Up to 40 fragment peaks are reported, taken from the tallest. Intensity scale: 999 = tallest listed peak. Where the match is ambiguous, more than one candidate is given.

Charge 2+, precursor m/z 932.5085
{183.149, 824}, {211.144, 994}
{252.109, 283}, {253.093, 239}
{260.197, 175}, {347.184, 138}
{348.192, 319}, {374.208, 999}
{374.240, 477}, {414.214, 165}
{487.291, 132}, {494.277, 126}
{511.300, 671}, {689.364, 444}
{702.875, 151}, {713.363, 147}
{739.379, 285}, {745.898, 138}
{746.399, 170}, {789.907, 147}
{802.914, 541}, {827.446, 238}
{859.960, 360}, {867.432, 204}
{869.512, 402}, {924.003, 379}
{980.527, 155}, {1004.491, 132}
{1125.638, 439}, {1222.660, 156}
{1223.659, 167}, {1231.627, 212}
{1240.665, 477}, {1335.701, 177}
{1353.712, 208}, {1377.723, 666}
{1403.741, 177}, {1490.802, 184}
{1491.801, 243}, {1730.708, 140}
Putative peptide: [Delta:H(2)C(2)]-AIYLHDKQTGTVHNLK
How sure: 0.85
Mods: an acetaldehyde adduct on the N-terminus
Calculated mass: 1863.0003 Da
Intensity explained: 77%
Cleavages seen: 8 of 15
Protein match: T9SS type A sorting domain-containing protein (Fjoh_3108, A5FF99)
Residues: 152-167
Protein's organism: Flavobacterium johnsoniae
Peak labels:
{183.149, 824} = a2, {211.144, 994} = b2
{252.109, 283} = internal HN, {253.093, 239} = internal HD
{260.197, 175} = y2, {347.184, 138} = ?
{348.192, 319} = ?, {374.208, 999} = b3
{374.240, 477} = y3, {414.214, 165} = internal YLH
{487.291, 132} = b4, {494.277, 126} = y4-NH3
{511.300, 671} = y4, {689.364, 444} = y12++
{702.875, 151} = ?, {713.363, 147} = ?
{739.379, 285} = b6, {745.898, 138} = b13++
{746.399, 170} = b13++ M+1, {789.907, 147} = ?
{802.914, 541} = b14++, {827.446, 238} = y14++
{859.960, 360} = ?, {867.432, 204} = ?
{869.512, 402} = ?, {924.003, 379} = precursor-NH3++
{980.527, 155} = y9-NH3, {1004.491, 132} = ?
{1125.638, 439} = y10, {1222.660, 156} = y11-H2O
{1223.659, 167} = y11-H2O M+1, {1231.627, 212} = ?
{1240.665, 477} = y11, {1335.701, 177} = b12-H2O
{1353.712, 208} = b12, {1377.723, 666} = y12
{1403.741, 177} = ?, {1490.802, 184} = ?
{1491.801, 243} = ?, {1730.708, 140} = ?

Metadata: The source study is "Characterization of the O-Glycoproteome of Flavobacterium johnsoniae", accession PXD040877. Species sampled: Flavobacterium johnsoniae UW101. Proteins were cut into peptides with trypsin. The mass spectrometer was Orbitrap Fusion Lumos.